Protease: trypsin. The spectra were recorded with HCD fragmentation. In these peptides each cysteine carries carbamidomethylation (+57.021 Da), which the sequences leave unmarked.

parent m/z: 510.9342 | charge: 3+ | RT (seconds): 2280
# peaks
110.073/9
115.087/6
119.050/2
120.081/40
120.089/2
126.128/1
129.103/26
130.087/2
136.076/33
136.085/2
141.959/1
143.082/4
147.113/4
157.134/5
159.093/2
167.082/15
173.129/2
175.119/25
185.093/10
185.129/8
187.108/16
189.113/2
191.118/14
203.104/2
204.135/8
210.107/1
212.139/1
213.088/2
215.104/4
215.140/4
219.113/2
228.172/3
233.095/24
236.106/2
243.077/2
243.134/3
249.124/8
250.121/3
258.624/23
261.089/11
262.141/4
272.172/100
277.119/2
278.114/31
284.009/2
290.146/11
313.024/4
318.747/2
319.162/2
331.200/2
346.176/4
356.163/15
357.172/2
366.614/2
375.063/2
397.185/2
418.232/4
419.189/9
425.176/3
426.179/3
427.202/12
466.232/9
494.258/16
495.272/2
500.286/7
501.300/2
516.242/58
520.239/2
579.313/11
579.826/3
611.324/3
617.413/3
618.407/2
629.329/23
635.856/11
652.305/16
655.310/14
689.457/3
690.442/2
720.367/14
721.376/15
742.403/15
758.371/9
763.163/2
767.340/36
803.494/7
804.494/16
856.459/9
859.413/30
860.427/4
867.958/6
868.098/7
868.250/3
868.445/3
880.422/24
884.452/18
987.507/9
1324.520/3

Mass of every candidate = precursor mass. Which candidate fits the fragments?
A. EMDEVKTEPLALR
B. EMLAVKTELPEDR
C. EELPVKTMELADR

EMLAVKTELPEDR, option B.

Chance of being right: 0.99
Peak assignments: 175.119 y(1); 233.095 a(2); 243.077 b(2)-H2O; 258.624 y(4)(2+); 261.089 b(2); 290.146 y(2); 346.176 a(3); 356.163 b(3)-H2O; 419.189 y(3); 427.202 b(4)-H2O; 494.258 y(8)(2+); 516.242 y(4); 579.313 y(10)(2+); 611.324 y(5)-H2O; 629.329 y(5); 635.856 y(11)(2+); 758.371 y(6); 859.413 y(7); 884.452 b(8)-H2O; 987.507 y(8)